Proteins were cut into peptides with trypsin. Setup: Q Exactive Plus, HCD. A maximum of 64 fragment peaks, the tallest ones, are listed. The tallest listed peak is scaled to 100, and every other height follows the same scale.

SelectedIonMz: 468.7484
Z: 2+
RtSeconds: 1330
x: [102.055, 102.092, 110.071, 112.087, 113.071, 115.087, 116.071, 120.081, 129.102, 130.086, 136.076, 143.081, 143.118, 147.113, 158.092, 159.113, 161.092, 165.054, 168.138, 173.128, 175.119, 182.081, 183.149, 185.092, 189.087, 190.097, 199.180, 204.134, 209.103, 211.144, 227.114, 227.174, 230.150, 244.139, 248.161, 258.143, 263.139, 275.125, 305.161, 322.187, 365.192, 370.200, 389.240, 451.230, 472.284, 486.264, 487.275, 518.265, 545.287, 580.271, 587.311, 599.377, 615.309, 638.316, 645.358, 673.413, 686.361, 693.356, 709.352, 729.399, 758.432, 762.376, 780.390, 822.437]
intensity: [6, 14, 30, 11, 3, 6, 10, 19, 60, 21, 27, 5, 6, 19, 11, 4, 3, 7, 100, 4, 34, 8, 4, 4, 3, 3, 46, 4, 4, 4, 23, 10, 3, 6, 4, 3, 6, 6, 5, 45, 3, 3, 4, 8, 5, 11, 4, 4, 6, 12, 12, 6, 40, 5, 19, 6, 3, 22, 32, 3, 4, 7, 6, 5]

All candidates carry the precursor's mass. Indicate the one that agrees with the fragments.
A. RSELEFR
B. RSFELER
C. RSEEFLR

Answer: A
Matched b and y fragment ions: 9 for A, 5 for B and 5 for C.

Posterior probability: 90%
Fragment ions: 175.119 y1+, 322.187 y2+, 451.230 y3+, 693.356 y5+, 780.390 y6+, 244.139 b2+, 486.264 b4+, 615.309 b5+, 762.376 b6+, 158.092 y1-NH3+, 305.161 y2-NH3+, 227.114 b2-NH3+, 587.311 a5+, 102.055 Imm-E, 112.087 Imm-R-NH3, 120.081 Imm-F